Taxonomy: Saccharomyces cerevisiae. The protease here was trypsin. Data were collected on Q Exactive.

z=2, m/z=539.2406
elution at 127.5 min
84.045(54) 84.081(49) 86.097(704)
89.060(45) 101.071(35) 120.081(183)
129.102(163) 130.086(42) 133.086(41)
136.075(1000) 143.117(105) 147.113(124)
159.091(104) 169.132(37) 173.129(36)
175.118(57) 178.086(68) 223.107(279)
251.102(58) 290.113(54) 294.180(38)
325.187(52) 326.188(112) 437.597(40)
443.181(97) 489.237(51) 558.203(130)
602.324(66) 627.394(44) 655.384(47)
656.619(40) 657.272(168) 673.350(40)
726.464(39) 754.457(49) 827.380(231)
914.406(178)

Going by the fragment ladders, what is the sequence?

The precursor sits at m/z 539.2406 with charge 2+, so the neutral mass is 1076.467 Da.

For the y series, read from the C-terminus and start from water plus a proton (19.018):
y1 147.113: +128.095 = K
y2 294.180: +147.067 = F
y3 443.181: +149.001 = C(+45.99)
y4 558.203: +115.022 = D
y5 657.272: +99.069 = V
y7 827.380: +170.108 = a gap that fits A + V, or G + L/I (order open)
y8 914.406: +87.026 = S
Whole peptide (MH+) minus the last y ion: 163.07 = Y

These singly charged ions give only part of the sequence: YS{170.108}VDC(mmts)FK.

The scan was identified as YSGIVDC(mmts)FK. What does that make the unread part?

GI weighs 170.106, for the gap of 170.108.
Whole peptide: calculated 1076.467 Da, measured 1076.467.

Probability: 99%
Ions assigned: 84.08 imm(K-NH3); 86.10 imm(L/I); 120.08 imm(F); 129.10 y1-H2O; 130.09 y1-NH3; 136.08 imm(Y); 147.11 y1; 223.11 a2; 251.10 b2; 290.11 b3-H2O; 294.18 y2; 443.18 y3; 558.20 y4; 657.27 y5; 827.38 y7; 914.41 y8